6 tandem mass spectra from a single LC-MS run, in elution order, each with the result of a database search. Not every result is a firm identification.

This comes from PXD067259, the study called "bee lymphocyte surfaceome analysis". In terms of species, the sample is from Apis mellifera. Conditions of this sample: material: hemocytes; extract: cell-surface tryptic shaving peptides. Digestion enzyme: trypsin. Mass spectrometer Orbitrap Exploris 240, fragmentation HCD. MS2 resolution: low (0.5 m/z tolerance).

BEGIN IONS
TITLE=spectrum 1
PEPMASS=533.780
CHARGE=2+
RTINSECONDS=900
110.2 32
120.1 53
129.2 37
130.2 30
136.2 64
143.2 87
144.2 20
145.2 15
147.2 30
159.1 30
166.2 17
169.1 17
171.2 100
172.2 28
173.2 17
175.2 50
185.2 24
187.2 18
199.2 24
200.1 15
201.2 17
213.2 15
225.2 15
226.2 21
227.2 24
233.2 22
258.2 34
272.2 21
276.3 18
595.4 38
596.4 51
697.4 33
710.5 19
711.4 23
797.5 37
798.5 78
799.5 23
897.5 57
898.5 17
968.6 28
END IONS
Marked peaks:
- 175.2: y1 +R
- 595.4: y5
- 710.5: y6 +D
- 797.5: y7 +S
- 171.2: b2 +VA
- 711.4: b8-H2O
- 143.2: a2
- 136.2: Y immonium
Best match: VAVSDSGLYR (confidence 0.99)
Order taken from the database: V1-A2, S6-Y9

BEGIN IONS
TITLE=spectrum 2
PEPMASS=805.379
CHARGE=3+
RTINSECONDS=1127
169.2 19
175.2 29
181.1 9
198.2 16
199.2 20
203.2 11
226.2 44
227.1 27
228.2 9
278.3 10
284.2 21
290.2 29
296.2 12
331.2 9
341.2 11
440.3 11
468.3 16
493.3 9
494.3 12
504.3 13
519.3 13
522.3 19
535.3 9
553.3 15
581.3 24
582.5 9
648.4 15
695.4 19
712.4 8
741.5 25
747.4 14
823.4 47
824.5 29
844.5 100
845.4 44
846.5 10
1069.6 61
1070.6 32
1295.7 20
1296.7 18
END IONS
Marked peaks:
- 175.2: y1 +R
- 290.2: y2 +D
- 519.3: y4 +ND
- 648.4: y5 +E
- 747.4: y6 +V
- 844.5: y7 +P
- 1069.6: y9 +PQ
- 535.3: y9^2
- 1295.7: y11 +PE
- 203.2: b2 +MA
- 331.2: b3 +Q
- 468.3: b4 +H
- 581.3: b5 +L
- 695.4: b6 +N
- 823.4: b7 +Q
- 712.4: b13-H2O^2
- 440.3: a4
- 553.3: a5
- 582.5: b5 M+1
- 824.5: b7 M+1
- 845.4: y7 M+1
- 1070.6: y9 M+1
- 1296.7: y11 M+1
Best match: MAQHLNQPPTPEPQPVENDDR with an M+1 precursor (confidence 0.99)
Order taken from the database: M1-A2, P8-T10, P11-E12, P13-Q14, N18-D19

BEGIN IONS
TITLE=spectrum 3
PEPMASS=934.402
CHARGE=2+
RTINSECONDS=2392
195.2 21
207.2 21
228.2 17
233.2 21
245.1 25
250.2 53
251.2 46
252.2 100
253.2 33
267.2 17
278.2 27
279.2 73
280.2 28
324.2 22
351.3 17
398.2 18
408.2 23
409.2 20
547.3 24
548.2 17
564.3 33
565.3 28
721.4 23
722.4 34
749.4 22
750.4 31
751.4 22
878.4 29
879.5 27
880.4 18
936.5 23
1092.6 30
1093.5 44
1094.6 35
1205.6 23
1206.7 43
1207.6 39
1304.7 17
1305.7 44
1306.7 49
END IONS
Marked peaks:
- 564.3: y4
- 279.2: b2 +YD
- 408.2: b3 +E
- 749.4: b6 +FGH
- 878.4: b7 +E
- 1092.6: b9 +VD
- 1205.6: b10 +L
- 1304.7: b11 +V
- 547.3: y4-NH3
- 721.4: a6
Best match: YDEFGHEVDLVHNYM (confidence 0.99)
Order taken from the database: Y1-D2, F4-H6, V8-D9, H12-M15

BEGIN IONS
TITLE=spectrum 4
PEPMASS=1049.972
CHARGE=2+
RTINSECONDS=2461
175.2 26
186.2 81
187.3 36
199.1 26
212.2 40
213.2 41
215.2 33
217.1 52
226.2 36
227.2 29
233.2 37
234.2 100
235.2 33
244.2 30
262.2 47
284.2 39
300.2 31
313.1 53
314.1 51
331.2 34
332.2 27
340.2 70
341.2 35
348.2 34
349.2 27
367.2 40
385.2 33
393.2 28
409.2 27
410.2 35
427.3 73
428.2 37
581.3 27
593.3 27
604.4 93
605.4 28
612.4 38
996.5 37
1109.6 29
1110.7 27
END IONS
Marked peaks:
- 313.1: y2 +FF
- 427.3: y3 +N
- 186.2: b2 +GK
- 612.4: b6
- 996.5: b10
- 1109.6: b11 +L
- 409.2: y3-H2O
Best match: GKPNQSPDATLTMDSENFF (confidence 0.90)
Order taken from the database: G1-K2, P3-S6, P7-T10, T12-E16

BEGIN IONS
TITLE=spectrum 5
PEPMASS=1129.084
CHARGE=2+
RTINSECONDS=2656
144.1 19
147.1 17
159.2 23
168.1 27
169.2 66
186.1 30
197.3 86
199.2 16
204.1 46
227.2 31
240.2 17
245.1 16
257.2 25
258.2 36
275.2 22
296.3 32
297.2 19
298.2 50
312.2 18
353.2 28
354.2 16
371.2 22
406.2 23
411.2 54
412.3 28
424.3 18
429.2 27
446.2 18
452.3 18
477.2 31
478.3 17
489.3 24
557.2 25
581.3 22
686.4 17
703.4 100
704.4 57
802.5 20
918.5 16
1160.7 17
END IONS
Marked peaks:
- 147.1: y1 +K
- 275.2: y2 +Q
- 406.2: y3 +M
- 477.2: y4 +A
- 703.4: y6 +PE
- 802.5: y7 +V
- 257.2: y2-H2O
- 258.2: y2-NH3
- 686.4: y6-NH3
- 159.2: W immonium
- 704.4: y6 M+1
Best match: IKPVVDSTWALEDVPEAMQK with an M+1 precursor (confidence 0.90)
Order taken from the database: I1-D13, P15-E16

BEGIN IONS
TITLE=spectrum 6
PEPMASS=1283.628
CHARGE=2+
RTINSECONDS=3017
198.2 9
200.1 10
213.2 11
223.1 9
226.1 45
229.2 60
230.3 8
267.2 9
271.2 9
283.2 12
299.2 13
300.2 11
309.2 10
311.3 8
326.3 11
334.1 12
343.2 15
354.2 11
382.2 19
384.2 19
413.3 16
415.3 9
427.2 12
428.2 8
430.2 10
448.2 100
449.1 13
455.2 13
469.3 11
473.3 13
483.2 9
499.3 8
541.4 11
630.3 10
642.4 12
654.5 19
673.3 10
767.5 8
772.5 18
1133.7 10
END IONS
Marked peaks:
- 223.1: y2 +GM(+15.99)
- 448.2: y4 +PQ
- 415.3: b4
- 673.3: b7 +SGN
- 772.5: b8 +V
- 334.1: y3-NH3
- 430.2: y4-H2O
- 541.4: b6-H2O
- 449.1: y4 M+1
Best match: DAIDSGNVITPQGVFLSLYQPQGM(+15.99) (confidence 0.35) or anything else (confidence 0.65)